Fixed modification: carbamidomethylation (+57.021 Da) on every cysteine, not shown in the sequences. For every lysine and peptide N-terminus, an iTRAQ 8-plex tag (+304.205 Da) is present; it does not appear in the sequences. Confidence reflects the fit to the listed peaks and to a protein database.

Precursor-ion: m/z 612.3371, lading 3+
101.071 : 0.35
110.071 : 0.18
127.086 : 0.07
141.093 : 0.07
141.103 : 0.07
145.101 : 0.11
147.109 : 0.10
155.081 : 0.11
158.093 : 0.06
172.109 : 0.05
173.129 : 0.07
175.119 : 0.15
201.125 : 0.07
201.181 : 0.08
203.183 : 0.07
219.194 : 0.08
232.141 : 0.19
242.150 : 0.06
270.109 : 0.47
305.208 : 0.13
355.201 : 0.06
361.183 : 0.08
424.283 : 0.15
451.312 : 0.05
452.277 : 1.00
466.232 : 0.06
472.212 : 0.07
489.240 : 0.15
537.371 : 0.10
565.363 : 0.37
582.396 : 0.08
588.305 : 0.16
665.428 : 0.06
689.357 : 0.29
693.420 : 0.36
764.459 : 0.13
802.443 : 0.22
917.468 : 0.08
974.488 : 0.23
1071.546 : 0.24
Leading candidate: FLQAPGDLTVQEGR [0.99]
Chemical formula: C74[13C]7H131N22[15N]O25 | Calculated monoisotopic mass: 1833.9892 Da | Share of listed intensity explained: 82% | Backbone bonds with an ion: 13 of 13 | Measured neutral mass: 1833.989 Da
Matched peaks: y1 (175.119), y2 (232.141), y3 (361.183), y4 (489.240), y5 (588.305), y6 (689.357), y7 (802.443), y8 (917.468), y9 (974.488), y10 (1071.546), b1 (452.277), b2 (565.363), b3 (693.420), b4 (764.459), y1-NH3 (158.093), y4-NH3 (472.212), a1 (424.283), a2 (537.371), a3 (665.428), internal PG-CO (127.086), internal PG (155.081), internal TV-CO (173.129), internal TV (201.125), internal LQ (242.150), internal PGD (270.109), immonium Q (101.071)

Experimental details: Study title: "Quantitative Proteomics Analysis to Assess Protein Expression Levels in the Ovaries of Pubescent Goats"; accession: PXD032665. Organism of origin: Capra hircus. Sample details: strain: Anhui white goat; material: ovary; itraq mix: prepubertal and pubertal ovaries. Digest: trypsin. Note that the instrument was Q Exactive HF.